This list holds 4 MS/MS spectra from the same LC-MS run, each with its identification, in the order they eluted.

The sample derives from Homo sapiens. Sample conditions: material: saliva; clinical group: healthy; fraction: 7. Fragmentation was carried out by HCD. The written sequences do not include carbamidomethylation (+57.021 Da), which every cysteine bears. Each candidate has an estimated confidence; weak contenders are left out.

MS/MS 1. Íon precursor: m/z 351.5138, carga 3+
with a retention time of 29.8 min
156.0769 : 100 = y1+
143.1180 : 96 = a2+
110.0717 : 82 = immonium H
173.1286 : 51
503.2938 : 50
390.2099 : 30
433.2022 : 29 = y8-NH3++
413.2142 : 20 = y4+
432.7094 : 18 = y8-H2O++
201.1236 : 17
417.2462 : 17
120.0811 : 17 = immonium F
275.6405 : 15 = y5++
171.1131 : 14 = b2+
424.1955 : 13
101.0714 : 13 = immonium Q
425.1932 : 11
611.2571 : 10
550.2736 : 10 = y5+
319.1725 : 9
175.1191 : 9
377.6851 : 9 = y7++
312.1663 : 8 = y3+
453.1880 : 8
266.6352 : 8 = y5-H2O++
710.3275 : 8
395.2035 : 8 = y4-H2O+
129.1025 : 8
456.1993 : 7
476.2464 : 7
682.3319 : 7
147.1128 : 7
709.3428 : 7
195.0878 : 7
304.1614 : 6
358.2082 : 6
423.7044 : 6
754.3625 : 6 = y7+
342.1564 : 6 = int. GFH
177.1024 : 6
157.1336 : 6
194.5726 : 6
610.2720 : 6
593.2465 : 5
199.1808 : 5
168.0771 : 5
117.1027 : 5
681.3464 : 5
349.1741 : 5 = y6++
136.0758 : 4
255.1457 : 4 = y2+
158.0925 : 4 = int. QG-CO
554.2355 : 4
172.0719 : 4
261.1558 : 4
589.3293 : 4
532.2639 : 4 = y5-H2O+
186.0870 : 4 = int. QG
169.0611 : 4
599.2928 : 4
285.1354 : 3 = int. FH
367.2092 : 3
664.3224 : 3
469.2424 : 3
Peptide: AVQGFHTGVH
Conf.: 99%
Competing matches: none
Order not shown by the fragments: A1-V2

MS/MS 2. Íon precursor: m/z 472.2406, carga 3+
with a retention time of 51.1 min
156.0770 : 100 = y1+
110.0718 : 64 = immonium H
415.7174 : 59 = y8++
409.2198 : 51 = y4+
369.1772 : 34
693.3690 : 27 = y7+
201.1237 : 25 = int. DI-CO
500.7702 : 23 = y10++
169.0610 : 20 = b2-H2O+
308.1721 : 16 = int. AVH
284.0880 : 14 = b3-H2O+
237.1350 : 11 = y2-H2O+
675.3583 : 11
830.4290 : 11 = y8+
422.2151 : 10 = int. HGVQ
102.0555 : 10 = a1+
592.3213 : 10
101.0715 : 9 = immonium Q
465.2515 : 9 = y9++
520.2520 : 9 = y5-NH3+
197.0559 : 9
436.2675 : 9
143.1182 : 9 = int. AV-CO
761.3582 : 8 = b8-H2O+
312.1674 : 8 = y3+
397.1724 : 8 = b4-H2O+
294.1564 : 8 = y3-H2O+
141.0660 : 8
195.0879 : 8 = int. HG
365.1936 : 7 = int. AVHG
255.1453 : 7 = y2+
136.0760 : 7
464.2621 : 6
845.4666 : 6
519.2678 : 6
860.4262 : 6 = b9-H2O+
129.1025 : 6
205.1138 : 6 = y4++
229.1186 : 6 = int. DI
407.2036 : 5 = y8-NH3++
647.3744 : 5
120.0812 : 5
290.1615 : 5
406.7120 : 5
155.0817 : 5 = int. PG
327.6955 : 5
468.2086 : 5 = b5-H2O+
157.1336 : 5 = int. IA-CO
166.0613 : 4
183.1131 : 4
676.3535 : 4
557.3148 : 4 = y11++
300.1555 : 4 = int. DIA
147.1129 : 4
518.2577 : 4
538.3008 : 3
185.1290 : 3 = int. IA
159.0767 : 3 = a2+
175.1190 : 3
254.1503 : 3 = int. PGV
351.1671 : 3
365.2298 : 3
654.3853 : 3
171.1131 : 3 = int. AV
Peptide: EGDIAVHGVQPGVH
Conf.: 99%
Competing matches: none
Order not shown by the fragments: E1-D3, G8-Q10

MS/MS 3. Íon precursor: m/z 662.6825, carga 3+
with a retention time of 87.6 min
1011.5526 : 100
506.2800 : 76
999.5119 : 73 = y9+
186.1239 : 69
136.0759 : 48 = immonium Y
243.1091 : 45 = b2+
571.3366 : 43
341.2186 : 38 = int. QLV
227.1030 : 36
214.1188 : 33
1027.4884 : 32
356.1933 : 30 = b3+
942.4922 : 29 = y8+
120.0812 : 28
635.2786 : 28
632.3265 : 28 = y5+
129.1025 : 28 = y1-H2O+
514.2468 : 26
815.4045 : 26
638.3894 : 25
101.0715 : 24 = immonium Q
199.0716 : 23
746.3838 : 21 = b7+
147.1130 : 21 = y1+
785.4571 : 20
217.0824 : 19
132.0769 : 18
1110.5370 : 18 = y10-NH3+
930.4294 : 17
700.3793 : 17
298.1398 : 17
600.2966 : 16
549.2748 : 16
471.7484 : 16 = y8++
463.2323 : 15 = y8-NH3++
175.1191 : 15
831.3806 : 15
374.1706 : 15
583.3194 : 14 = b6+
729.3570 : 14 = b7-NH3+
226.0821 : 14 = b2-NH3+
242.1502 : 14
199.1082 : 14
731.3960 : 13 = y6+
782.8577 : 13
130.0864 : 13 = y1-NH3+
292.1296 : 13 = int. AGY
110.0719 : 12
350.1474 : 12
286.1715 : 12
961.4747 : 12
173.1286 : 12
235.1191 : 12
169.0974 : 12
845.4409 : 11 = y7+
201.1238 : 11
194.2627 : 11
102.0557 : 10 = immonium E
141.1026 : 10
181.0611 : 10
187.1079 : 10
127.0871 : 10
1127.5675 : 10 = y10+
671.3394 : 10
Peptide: NQLVAGYLQGPNVNLEEK
Conf.: 99%
Competing matches: none
Order not shown by the fragments: N1-Q2, V4-G6, N14-E17

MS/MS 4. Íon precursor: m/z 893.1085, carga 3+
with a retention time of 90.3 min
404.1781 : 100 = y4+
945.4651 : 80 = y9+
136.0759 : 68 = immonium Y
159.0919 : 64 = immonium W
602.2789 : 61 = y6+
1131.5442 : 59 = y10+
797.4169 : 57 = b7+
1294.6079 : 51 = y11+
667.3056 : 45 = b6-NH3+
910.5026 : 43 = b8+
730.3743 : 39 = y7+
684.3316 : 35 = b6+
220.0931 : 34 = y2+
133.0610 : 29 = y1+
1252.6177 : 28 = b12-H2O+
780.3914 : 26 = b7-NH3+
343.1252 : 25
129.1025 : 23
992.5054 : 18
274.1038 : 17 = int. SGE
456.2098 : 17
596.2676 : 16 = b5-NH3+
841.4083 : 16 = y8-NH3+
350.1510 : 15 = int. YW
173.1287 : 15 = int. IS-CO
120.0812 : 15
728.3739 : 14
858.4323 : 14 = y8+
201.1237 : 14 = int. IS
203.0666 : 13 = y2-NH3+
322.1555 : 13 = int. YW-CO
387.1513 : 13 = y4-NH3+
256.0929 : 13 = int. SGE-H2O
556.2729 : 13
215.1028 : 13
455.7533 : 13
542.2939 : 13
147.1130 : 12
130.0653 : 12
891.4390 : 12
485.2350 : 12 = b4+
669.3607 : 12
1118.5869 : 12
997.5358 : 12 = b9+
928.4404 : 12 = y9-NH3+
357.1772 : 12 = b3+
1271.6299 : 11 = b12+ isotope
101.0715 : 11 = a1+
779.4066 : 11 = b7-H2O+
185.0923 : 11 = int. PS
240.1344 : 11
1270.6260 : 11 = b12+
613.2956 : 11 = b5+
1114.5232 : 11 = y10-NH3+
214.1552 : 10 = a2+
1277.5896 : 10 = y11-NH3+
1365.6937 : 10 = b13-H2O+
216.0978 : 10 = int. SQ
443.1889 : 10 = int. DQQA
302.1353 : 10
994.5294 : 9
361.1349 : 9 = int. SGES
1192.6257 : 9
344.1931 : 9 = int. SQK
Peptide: QLDQQAIISGESIYWSQKPTPSSN
Conf.: 99%
Competing matches: none
Order not shown by the fragments: Q1-D3, G10-S12, P19-T20, P21-S22